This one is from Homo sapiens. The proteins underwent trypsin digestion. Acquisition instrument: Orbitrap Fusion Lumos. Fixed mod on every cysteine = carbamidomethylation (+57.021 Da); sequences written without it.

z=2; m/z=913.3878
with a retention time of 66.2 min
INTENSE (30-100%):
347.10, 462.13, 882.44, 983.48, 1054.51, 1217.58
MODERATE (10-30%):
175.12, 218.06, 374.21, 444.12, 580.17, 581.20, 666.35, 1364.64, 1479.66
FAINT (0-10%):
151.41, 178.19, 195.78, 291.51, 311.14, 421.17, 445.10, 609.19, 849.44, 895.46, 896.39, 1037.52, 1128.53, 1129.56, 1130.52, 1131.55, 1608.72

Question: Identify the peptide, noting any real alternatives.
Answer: {"CGEDFYATSETNYIR": "99%"}

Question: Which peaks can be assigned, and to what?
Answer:
y1: 175.12
y5: 666.35
y7: 882.44
y8: 983.48
y9: 1054.51
y10: 1217.58
y11: 1364.64
y12: 1479.66
y13: 1608.72
b2: 218.06
b3: 347.10
b4: 462.13
b5: 609.19
b4-H2O: 444.12
a5: 581.20
internal FY: 311.14

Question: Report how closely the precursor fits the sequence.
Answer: Error in ppm: -0.8 (calculated m/z 913.3885).

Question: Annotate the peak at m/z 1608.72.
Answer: m/z 1608.72 corresponds to y13, i.e. the last 13 residues (EDFYATSETNYIR), charge 1+.

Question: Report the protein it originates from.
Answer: Beta,beta-carotene 15,15'-dioxygenase (BCO1, Q9HAY6), residues 131 to 145.